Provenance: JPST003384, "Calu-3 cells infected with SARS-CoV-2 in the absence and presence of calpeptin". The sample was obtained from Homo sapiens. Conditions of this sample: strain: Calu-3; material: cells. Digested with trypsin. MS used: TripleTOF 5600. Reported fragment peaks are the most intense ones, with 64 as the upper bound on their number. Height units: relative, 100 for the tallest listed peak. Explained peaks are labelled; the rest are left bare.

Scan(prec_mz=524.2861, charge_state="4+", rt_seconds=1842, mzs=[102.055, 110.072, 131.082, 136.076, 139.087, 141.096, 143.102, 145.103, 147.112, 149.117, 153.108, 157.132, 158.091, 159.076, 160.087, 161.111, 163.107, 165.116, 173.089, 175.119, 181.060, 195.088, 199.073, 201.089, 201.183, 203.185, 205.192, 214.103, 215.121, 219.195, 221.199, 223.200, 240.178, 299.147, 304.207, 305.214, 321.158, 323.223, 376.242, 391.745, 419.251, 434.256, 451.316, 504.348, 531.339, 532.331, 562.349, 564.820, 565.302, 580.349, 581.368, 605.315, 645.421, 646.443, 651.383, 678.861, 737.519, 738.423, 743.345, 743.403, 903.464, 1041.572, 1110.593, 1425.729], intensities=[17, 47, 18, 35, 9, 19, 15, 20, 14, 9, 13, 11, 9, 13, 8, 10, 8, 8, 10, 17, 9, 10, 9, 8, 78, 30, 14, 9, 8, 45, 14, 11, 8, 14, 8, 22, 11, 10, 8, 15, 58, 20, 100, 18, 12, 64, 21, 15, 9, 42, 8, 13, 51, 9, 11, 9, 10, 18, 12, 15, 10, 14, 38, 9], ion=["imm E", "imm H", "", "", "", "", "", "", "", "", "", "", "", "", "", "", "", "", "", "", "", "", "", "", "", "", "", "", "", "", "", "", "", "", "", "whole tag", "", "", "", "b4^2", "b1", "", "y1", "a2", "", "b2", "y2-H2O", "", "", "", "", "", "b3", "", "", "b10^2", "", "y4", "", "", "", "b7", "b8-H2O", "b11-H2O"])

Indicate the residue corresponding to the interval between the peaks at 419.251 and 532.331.
Here the gap is 113.080, a match for leucine or isoleucine (L/I) with its residue mass of 113.084.

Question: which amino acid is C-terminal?
The residue is lysine (K).

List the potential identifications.
(itraq8)-NIIHGSDSVESAEK(itraq8)
Confidence: confident

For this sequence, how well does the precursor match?
The calculated m/z comes out at 524.2876, for an error of -2.9 ppm.

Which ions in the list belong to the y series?
y1 and y4.